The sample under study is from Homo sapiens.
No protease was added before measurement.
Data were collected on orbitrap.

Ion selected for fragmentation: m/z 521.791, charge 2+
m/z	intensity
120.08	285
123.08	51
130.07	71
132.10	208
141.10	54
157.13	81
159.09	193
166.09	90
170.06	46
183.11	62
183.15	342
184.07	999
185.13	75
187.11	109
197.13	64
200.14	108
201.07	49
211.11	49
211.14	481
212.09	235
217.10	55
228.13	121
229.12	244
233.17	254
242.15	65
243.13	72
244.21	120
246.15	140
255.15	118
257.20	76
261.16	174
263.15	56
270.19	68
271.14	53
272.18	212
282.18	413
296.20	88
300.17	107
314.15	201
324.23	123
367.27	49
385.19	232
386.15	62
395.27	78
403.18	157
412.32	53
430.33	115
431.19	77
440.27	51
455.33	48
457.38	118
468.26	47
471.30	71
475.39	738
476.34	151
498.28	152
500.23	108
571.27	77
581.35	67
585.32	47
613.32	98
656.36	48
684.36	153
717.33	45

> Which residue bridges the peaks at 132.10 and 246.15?
Taking the difference yields 114.05, in agreement with asparagine (N), residue mass 114.04.

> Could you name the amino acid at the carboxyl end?
Leucine or isoleucine (L/I)

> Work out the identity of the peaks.
132.10 -> y1 +L; 246.15 -> y2 +N; 300.17 -> b2 +WL; 403.18 -> b3 +C; 500.23 -> b4 +P; 613.32 -> b5 +L; 684.36 -> b6 +A; 228.13 -> y2-H2O; 229.12 -> y2-NH3; 272.18 -> a2; 585.32 -> a5; 656.36 -> a6; 159.09 -> imm W

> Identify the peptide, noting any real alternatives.
#1 WLCPLALNL, probability 99%